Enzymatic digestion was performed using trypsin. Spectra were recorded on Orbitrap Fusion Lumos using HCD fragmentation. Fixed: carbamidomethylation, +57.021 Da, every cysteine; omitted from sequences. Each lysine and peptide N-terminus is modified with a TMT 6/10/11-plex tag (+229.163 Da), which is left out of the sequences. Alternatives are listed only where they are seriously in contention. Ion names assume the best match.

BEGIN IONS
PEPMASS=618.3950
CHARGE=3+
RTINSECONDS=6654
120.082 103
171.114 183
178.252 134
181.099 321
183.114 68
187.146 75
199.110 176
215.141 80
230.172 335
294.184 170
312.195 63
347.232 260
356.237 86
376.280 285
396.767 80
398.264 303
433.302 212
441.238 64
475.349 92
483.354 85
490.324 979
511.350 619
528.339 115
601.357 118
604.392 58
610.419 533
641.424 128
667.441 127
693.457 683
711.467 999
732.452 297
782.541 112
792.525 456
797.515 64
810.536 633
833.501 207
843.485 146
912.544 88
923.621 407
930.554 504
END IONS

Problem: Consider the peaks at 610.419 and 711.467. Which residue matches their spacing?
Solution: The gap equals 101.048 and corresponds to threonine (T), which has a residue mass of 101.048.

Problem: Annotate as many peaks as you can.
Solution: {"internal PT-28": 171.114, "internal PT-18": 181.099, "internal TL-28": 187.146, "internal PT": 199.110, "internal TL": 215.141, "tag ion": 230.172, "internal LPT-18": 294.184, "internal LPT": 312.195, "y1": 376.280, "b2": 398.264, "y2": 433.302, "internal PTLE": 441.238, "a3": 483.354, "y3": 490.324, "b3": 511.350, "y4-18": 601.357, "b4": 610.419, "b5-18": 693.457, "b5": 711.467, "y5": 732.452, "a6": 782.541, "b6-18": 792.525, "b6": 810.536, "y6": 833.501, "y7-18": 912.544, "b7": 923.621, "y7": 930.554}

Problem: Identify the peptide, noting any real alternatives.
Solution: PAIVTVLPTLEGGK (99%)

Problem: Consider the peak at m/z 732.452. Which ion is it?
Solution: The ion at m/z 732.452 is y5, corresponding to the last 5 residues (LEGGK), charge 1+.

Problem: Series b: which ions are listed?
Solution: b2, b3, b4, b5, b6 and b7.

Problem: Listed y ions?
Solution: y1, y2, y3, y5, y6 and y7.

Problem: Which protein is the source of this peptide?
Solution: Phosphate acyltransferase (plsX, B8FRS7), residues 122 to 135.